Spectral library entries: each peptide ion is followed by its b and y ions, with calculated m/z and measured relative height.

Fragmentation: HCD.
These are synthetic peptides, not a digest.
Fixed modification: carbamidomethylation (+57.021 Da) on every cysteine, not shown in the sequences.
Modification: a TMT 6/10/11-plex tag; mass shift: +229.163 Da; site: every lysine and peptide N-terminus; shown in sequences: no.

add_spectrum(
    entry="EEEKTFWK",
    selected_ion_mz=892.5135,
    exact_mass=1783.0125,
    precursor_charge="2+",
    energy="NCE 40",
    ions={359.213: (29, "b1"), 376.276: (100, "y1"), 487.782: (3, "b4^2"), 488.255: (31, "b2"), 538.305: (5, "b5^2"), 562.355: (49, "y2"), 584.368: (11, "y5^2"), 611.840: (8, "b6^2"), 617.298: (34, "b3"), 648.889: (9, "y6^2"), 704.879: (4, "b7^2"), 709.423: (29, "y3"), 713.411: (11, "y7^2"), 810.471: (30, "y4"), 974.556: (39, "b4"), 1075.604: (27, "b5"), 1167.729: (10, "y5"), 1222.672: (26, "b6"), 1296.772: (6, "y6"), 1408.751: (10, "b7"), 1425.814: (8, "y7")}
)

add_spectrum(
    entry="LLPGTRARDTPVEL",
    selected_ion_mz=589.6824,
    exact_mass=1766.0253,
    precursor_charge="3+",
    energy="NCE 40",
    ions={132.102: (43, "y1"), 261.145: (8, "y2"), 343.254: (80, "b1"), 434.284: (14, "b6^2"), 456.338: (100, "b2"), 457.266: (12, "y4"), 469.803: (4, "b7^2"), 547.853: (15, "b8^2"), 558.313: (16, "y5"), 579.317: (3, "y10^2"), 605.367: (26, "b9^2"), 610.413: (9, "b4"), 655.891: (1, "b10^2"), 656.354: (15, "y12^2"), 704.417: (7, "b11^2"), 711.460: (3, "b5"), 712.896: (8, "y13^2"), 753.951: (1, "b12^2"), 818.473: (1, "b13^2"), 900.479: (5, "y8")}
)

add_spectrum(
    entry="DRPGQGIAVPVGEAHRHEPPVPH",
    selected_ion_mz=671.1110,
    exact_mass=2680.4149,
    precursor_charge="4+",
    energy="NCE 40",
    ions={156.077: (100, "y1"), 251.153: (2, "b2^2"), 253.130: (69, "y2"), 345.197: (9, "b1"), 352.198: (1, "y3"), 420.730: (8, "b6^2"), 477.272: (18, "b7^2"), 501.298: (3, "b2"), 512.790: (70, "b8^2"), 546.303: (8, "y5"), 562.325: (62, "b9^2"), 610.851: (7, "b10^2"), 624.013: (10, "b16^3"), 655.372: (4, "b4"), 660.385: (8, "b11^2"), 669.699: (10, "b17^3"), 688.896: (5, "b12^2"), 712.714: (22, "b18^3"), 745.064: (25, "b19^3"), 753.417: (9, "b13^2"), 777.415: (4, "b20^3"), 788.936: (4, "b14^2"), 810.438: (3, "b21^3"), 840.453: (2, "b6"), 857.465: (2, "b15^2"), 935.516: (4, "b16^2"), 968.506: (2, "y8"), 1024.574: (12, "b8"), 1068.567: (9, "b18^2"), 1123.642: (12, "b9")}
)

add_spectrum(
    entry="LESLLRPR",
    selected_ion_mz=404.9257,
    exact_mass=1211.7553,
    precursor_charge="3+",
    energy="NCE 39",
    ions={136.589: (3, "y2^2"), 175.119: (47, "y1"), 214.640: (3, "y3^2"), 271.182: (6, "y4^2"), 272.172: (72, "y2"), 327.724: (7, "y5^2"), 343.254: (40, "b1"), 371.240: (44, "y6^2"), 428.273: (6, "y3"), 435.761: (25, "y7^2"), 471.303: (12, "b6^2"), 472.297: (80, "b2"), 559.329: (100, "b3"), 672.413: (28, "b4"), 741.473: (7, "y6"), 785.497: (7, "b5"), 870.516: (7, "y7")}
)

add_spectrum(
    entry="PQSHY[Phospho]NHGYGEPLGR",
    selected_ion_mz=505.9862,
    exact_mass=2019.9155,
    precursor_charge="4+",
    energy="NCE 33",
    ions={175.119: (7, "y1"), 221.642: (40, "y4^2"), 232.140: (14, "y2"), 340.190: (2, "b4^2"), 345.224: (19, "y3"), 391.840: (15, "b7^3"), 410.847: (35, "b8^3"), 442.277: (100, "y4"), 461.705: (3, "b5^2"), 465.201: (9, "b9^3"), 484.208: (27, "b10^3"), 493.246: (2, "y9^2"), 518.726: (5, "b6^2"), 527.222: (36, "b11^3"), 550.268: (2, "y10^2"), 559.573: (7, "b12^3"), 571.320: (6, "y5"), 587.256: (13, "b7^2"), 615.766: (28, "b8^2"), 616.275: (16, "b14^3"), 628.341: (34, "y6"), 671.782: (2, "y11^2"), 697.298: (8, "b9^2"), 725.809: (14, "b10^2"), 790.330: (18, "b11^2"), 791.405: (6, "y7"), 848.426: (5, "y8"), 1036.445: (2, "b6")}
)

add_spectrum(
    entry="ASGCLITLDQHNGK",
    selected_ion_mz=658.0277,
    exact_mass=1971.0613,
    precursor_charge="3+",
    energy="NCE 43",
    ions={301.207: (25, "b1"), 342.703: (23, "y4^2"), 376.276: (25, "y1"), 388.239: (15, "b2"), 433.297: (76, "y2"), 445.261: (22, "b3"), 464.246: (1, "y6^2"), 547.340: (84, "y3"), 605.291: (100, "b4"), 684.399: (15, "y4"), 718.376: (69, "b5"), 812.458: (3, "y5"), 831.460: (22, "b6"), 927.485: (4, "y6"), 932.507: (11, "b7"), 1040.569: (1, "y7"), 1045.591: (1, "b8"), 1141.616: (2, "y8"), 1160.618: (9, "b9")}
)

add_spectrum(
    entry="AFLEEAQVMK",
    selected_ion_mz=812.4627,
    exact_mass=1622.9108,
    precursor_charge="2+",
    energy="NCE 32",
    ions={301.207: (84, "b1"), 376.276: (100, "y1"), 448.276: (86, "b2"), 507.316: (96, "y2"), 561.360: (64, "b3"), 606.385: (61, "y3"), 690.402: (70, "b4"), 734.443: (42, "y4"), 805.480: (73, "y5"), 819.445: (81, "b5"), 890.482: (56, "b6"), 934.523: (68, "y6"), 1018.541: (88, "b7"), 1063.566: (65, "y7"), 1117.609: (74, "b8"), 1176.650: (53, "y8"), 1248.650: (43, "b9"), 1323.718: (57, "y9")}
)

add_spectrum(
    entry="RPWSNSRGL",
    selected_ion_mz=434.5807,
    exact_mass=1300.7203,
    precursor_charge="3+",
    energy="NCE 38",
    ions={132.102: (29, "y1"), 189.123: (26, "y2"), 193.639: (29, "b1^2"), 335.205: (3, "b3^2"), 378.721: (8, "b4^2"), 386.271: (11, "b1"), 432.257: (39, "y4"), 435.743: (42, "b5^2"), 458.735: (13, "y8^2"), 479.259: (37, "b6^2"), 483.324: (3, "b2"), 546.299: (58, "y5"), 633.331: (100, "y6"), 819.411: (18, "y7"), 916.464: (29, "y8"), 957.510: (3, "b6")}
)

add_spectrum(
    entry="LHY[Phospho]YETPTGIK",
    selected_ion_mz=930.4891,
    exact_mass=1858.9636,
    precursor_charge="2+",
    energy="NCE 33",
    ions={343.254: (66, "b1"), 376.276: (100, "y1"), 480.313: (45, "b2"), 489.360: (15, "y2"), 546.381: (21, "y3"), 647.429: (6, "y4"), 723.343: (28, "b3"), 744.482: (89, "y5"), 759.366: (31, "y10^2"), 845.529: (35, "y6"), 886.406: (18, "b4"), 974.572: (19, "y7"), 1015.449: (27, "b5"), 1116.496: (19, "b6"), 1137.635: (22, "y8"), 1380.665: (12, "y9"), 1517.724: (16, "y10")}
)

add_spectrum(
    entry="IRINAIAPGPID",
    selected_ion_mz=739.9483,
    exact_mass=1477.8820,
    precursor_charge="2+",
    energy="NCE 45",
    ions={247.129: (36, "y2"), 343.254: (60, "b1"), 344.182: (73, "y3"), 401.203: (33, "y4"), 455.805: (67, "b6^2"), 491.324: (71, "b7^2"), 498.256: (28, "y5"), 499.355: (33, "b2"), 539.850: (14, "b8^2"), 568.361: (35, "b9^2"), 726.482: (50, "b4"), 797.519: (100, "b5"), 910.604: (78, "b6"), 981.641: (54, "b7"), 1135.715: (28, "b9")}
)

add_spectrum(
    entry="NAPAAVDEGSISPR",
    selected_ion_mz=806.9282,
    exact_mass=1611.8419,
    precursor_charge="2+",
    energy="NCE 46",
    ions={175.119: (20, "y1"), 272.172: (22, "y2"), 344.213: (100, "b1"), 359.204: (10, "y3"), 415.250: (38, "b2"), 472.288: (5, "y4"), 512.303: (6, "b3"), 559.320: (3, "y5"), 583.340: (23, "b4"), 616.341: (22, "y6"), 654.377: (30, "b5"), 745.384: (34, "y7"), 753.446: (8, "b6"), 860.411: (5, "y8"), 868.473: (12, "b7"), 959.479: (2, "y9"), 997.515: (2, "b8"), 1030.516: (3, "y10"), 1054.537: (2, "b9"), 1101.553: (3, "y11"), 1141.569: (2, "b10"), 1198.606: (8, "y12"), 1269.643: (2, "y13")}
)